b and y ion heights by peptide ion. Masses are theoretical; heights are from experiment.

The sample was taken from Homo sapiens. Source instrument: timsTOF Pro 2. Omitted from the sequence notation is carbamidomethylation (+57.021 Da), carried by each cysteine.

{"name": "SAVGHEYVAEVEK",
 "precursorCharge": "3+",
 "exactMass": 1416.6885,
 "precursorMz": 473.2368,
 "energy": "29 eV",
 "productMz": [258.145, 276.155, 315.166, 375.224, 422.203, 452.225, 504.266, 522.243, 552.272, 571.777, 575.304, 580.783, 581.268, 630.317, 665.836, 674.372, 744.331, 837.435, 966.478],
 "intensity": [86, 57, 87, 97, 32, 71, 75, 70, 11, 100, 91, 37, 31, 81, 40, 59, 51, 38, 64],
 "ion": ["b3", "y2", "b4", "y3", "b8++", "b5", "y4", "b10++", "y9++", "b11++", "y5", "y10++", "b6", "y11++", "y12++", "y6", "b7", "y7", "y8"]}

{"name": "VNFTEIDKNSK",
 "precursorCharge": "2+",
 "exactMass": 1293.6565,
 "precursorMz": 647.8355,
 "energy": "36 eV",
 "productMz": [348.188, 361.187, 476.283, 591.277, 591.310, 704.394, 833.436, 934.484, 1081.552],
 "intensity": [79, 100, 42, 36, 68, 12, 26, 86, 65],
 "ion": ["y3", "b3", "y4", "b5", "y5", "y6", "y7", "y8", "y9"]}

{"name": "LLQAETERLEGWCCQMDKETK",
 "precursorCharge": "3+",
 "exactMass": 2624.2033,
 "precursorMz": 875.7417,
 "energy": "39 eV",
 "productMz": [227.175, 248.160, 355.234, 377.203, 426.271, 505.298, 620.325, 693.286, 751.365, 879.424, 1035.956, 1039.455, 1100.477, 1135.996, 1183.632, 1189.532, 1199.485, 1200.025, 1240.056, 1256.567],
 "intensity": [34, 40, 56, 42, 88, 100, 12, 57, 27, 11, 70, 35, 38, 24, 47, 77, 26, 32, 12, 93],
 "ion": ["b2", "y2", "b3", "y3", "b4", "y4", "y5", "y10++", "y6", "y7", "y16++", "y8", "y17++", "y18++", "b10", "b19++", "y9", "y19++", "b20++", "y20++"]}

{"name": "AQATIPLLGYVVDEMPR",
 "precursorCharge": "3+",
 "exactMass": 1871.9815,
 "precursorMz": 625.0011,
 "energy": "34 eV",
 "productMz": [372.188, 403.212, 485.272, 532.255, 533.255, 647.282, 695.409, 746.350, 845.419, 1008.482, 1065.503],
 "intensity": [55, 60, 17, 100, 11, 12, 29, 12, 29, 11, 42],
 "ion": ["b4", "y3", "b5", "y4", "y9++", "y5", "b7", "y6", "y7", "y8", "y9"]}

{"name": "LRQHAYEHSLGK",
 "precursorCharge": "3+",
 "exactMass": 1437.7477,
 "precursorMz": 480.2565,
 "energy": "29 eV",
 "productMz": [268.159, 271.158, 303.677, 317.218, 385.209, 398.251, 404.250, 449.730, 518.260, 535.310, 541.309, 561.776, 606.347, 670.352, 769.410, 833.415, 898.453],
 "intensity": [30, 37, 77, 37, 54, 36, 16, 25, 58, 38, 34, 20, 100, 23, 8, 45, 63],
 "ion": ["b4++", "y5++", "b5++", "y3", "b6++", "b3", "y4", "b7++", "b8++", "b4", "y5", "b9++", "b5", "y6", "b6", "y7", "b7"]}

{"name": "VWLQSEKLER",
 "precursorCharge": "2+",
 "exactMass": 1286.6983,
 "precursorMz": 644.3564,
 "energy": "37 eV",
 "productMz": [286.155, 304.162, 399.239, 417.246, 545.341, 614.330, 674.383, 743.372, 761.415, 871.467, 889.474, 1002.558, 1188.637],
 "intensity": [45, 78, 56, 29, 96, 16, 27, 36, 92, 27, 71, 100, 15],
 "ion": ["b2", "y2", "b3", "y3", "y4", "b5", "y5", "b6", "y6", "b7", "y7", "y8", "y9"]}

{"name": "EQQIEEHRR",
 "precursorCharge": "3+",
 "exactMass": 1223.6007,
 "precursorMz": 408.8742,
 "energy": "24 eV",
 "productMz": [299.164, 363.686, 420.228, 468.279, 484.257, 548.286],
 "intensity": [100, 84, 84, 80, 70, 33],
 "ion": ["y4++", "y5++", "y6++", "y3", "y7++", "y8++"]}

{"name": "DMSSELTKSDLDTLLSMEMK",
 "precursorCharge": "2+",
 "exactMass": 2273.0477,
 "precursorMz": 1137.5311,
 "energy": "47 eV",
 "productMz": [538.236, 625.268, 738.352, 952.484, 979.440],
 "intensity": [32, 24, 80, 100, 68],
 "ion": ["y4", "y5", "y6", "y8", "b9"]}

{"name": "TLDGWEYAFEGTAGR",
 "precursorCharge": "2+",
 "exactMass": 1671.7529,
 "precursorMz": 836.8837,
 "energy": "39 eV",
 "productMz": [303.178, 330.166, 387.187, 404.225, 461.247, 573.267, 590.289, 702.309, 737.358, 808.395, 865.373, 936.410, 971.458, 1083.478, 1100.501, 1286.580, 1343.601, 1370.590, 1458.628],
 "intensity": [41, 71, 96, 10, 76, 11, 77, 53, 100, 76, 9, 62, 70, 10, 36, 41, 35, 21, 25],
 "ion": ["y3", "b3", "b4", "y4", "y5", "b5", "y6", "b6", "y7", "y8", "b7", "b8", "y9", "b9", "y10", "y11", "y12", "b12", "y13"]}

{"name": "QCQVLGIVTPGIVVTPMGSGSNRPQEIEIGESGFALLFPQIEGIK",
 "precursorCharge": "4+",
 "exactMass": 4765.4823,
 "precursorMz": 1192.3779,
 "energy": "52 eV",
 "productMz": [516.224, 629.308, 686.329, 784.456, 799.413, 898.482, 931.525, 999.529, 1044.609, 1096.582, 1153.603, 1157.693, 1228.730, 1375.798, 1410.231, 1464.824, 1474.752, 1601.316, 1648.895],
 "intensity": [100, 20, 18, 46, 61, 23, 86, 61, 52, 79, 39, 18, 54, 21, 73, 71, 50, 68, 100],
 "ion": ["b4", "b5", "b6", "y7", "b7", "b8", "y8", "b9", "y9", "b10", "b11", "y10", "y11", "y12", "b27++", "b14", "b28++", "y30++", "y15"]}

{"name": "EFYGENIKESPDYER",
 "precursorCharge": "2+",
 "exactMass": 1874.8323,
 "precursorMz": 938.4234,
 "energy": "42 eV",
 "productMz": [467.225, 626.246, 679.305, 740.289, 766.337, 895.379, 981.468, 1023.474, 1110.510, 1136.558, 1197.542, 1250.601, 1436.665],
 "intensity": [84, 34, 29, 29, 33, 44, 100, 37, 16, 15, 69, 97, 36],
 "ion": ["y3", "b5", "y5", "b6", "y6", "y7", "b8", "y8", "b9", "y9", "b10", "y10", "y12"]}